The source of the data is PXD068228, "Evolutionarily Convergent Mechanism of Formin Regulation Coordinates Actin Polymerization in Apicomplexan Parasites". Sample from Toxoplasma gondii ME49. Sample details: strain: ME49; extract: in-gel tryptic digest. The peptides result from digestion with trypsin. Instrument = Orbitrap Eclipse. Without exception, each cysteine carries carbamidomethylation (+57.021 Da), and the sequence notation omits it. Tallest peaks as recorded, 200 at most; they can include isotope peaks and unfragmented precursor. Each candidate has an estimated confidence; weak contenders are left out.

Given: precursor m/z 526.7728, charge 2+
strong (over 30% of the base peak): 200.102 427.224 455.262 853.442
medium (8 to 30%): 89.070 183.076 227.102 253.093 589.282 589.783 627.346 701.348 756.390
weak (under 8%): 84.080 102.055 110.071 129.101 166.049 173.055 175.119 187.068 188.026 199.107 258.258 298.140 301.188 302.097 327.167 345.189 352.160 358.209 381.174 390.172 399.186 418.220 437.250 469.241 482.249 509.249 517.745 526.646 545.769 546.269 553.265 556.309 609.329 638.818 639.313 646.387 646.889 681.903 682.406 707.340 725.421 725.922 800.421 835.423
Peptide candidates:
1. AQPEATPGPGK: 99%
Modifications: none
Formula: C45H73N13O16
Intensity explained: 69%
Cleavages seen: 7 of 10
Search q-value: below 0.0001
From protein: RNA recognition motif-containing protein (TGME49_265250, S8EZA8)
Position in protein: 83-93
Protein's organism: Toxoplasma gondii
Neutral mass: 1051.531 Da
Order not fixed by the main ion series: A1-Q2, P9-K11
Explained peaks: 84.080 [immonium K-NH3], 102.055 [immonium E], 129.101 [y1-H2O], 183.076 [b2-NH3], 199.107 [int. TP], 200.102 [b2], 227.102 [int. PE], 298.140 [int. PEA], 301.188 [y3], 327.167 [int. ATPG], 358.209 [y4], 399.186 [int. PEAT], 418.220 [y9-H2O++], 427.224 [y9++], 455.262 [y5], 482.249 [y10-H2O++], 553.265 [int. PEATPG], 556.309 [y6], 627.346 [y7], 756.390 [y8], 853.442 [y9]